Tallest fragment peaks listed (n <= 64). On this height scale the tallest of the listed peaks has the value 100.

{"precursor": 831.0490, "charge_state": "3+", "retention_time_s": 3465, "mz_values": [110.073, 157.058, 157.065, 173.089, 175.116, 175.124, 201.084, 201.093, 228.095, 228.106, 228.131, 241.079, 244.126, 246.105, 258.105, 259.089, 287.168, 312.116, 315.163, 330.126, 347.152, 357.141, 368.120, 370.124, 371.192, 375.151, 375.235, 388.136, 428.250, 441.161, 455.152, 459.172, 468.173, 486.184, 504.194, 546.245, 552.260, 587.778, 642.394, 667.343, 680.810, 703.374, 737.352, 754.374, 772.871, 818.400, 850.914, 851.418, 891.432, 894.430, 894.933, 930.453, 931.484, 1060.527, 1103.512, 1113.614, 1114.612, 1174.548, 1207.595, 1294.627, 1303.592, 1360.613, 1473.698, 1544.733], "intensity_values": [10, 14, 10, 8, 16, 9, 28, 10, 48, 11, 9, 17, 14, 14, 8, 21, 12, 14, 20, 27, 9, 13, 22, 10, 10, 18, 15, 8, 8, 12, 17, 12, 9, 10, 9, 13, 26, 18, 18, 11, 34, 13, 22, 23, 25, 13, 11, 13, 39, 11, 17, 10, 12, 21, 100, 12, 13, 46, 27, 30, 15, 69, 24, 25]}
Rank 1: SSAQ[+0.9840]EEASGVALGEAPDHSYESLR (confidence 99%)
PTMs: deamidation on Q4
Chemical formula: C103H159N29O43
Calculated monoisotopic mass: 2490.1147 Da
Precursor error: +4.2 ppm
Share of listed intensity explained: 54%
Bonds covered: 15 of 23
Observed mass: 2490.125 Da
Order not fixed by the main ion series: S1-A3, E6-A7, G9-V10, P16-D17, Y20-E21, S22-R24
Peak identities:
imm. H	110.073
b_3	246.105
b_4-H2O	357.141
internal-Q[+0.9840]EE-H2O	370.124
internal-ALGE	371.192
b_4	375.151
y_3	375.235
internal-Q[+0.9840]EE	388.136
internal-AQ[+0.9840]EE	459.172
b_5-H2O	486.184
b_5	504.194
y_9^2+	552.260
y_10^2+	587.778
y_5	667.343
y_12^2+	680.810
y_13^2+	737.352
y_6	754.374
y_14^2+	772.871
y_16^2+	850.914
y_16^2+ isotope	851.418
y_7	891.432
y_17^2+	894.430
y_17^2+ isotope	894.933
y_9	1103.512
y_10	1174.548
y_11	1303.592
y_12	1360.613
y_13	1473.698
y_14	1544.733

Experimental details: Organism(s): Homo sapiens. Conditions of this sample: clinical group: histologically normal; time: adult; material: gallbladder; extract: basic reversed-phase peptide fractionation; method: basic reversed-phase fractionation, LTQ Orbitrap Elite; fraction: 19. The fragments were produced by HCD.